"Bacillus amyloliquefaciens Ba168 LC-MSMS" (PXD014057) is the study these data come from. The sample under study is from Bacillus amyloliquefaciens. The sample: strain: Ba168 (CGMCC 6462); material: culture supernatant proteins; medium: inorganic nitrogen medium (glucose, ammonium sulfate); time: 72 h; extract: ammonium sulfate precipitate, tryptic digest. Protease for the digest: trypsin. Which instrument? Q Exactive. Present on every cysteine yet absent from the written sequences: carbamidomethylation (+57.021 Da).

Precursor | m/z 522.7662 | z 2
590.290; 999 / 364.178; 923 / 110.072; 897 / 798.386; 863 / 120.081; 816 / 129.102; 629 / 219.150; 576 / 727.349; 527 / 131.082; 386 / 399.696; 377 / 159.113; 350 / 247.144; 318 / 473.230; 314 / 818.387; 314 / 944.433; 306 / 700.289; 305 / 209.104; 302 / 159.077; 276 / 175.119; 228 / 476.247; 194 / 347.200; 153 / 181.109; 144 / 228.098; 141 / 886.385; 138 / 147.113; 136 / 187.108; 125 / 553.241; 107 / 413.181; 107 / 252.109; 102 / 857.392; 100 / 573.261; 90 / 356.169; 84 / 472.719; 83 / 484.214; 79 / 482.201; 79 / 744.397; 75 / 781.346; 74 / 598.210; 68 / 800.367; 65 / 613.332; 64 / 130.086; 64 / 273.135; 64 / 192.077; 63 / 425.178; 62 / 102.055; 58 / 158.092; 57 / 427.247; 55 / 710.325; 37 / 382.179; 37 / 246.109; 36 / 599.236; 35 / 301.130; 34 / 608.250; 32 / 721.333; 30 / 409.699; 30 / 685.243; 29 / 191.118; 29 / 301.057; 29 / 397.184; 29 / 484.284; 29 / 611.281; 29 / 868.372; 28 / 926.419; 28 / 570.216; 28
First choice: VFAHNETAR
Estimated confidence: 99%
Mods: none
Formula: C45H69N15O14
Calculated mass: 1043.5148 Da
Explained intensity: 62%
Backbone bonds with an ion: 6 of 8
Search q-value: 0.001
Observed mass: 1043.518 Da
Peptide ends: one end was not made by the enzyme
Stretches of unproven order: E6-A8
Peak labels: 102.055 (immonium E), 110.072 (immonium H), 120.081 (immonium F), 158.092 (y1-NH3), 175.119 (y1), 181.109 (internal AH-CO), 209.104 (internal AH), 219.150 (a2), 247.144 (b2), 252.109 (internal HN), 356.169 (internal FAH), 364.178 (y6 2+), 399.696 (y7 2+), 473.230 (y8 2+), 476.247 (y4), 482.201 (internal HNET), 573.261 (y5-NH3), 590.290 (y5), 710.325 (y6-NH3), 727.349 (y6), 798.386 (y7)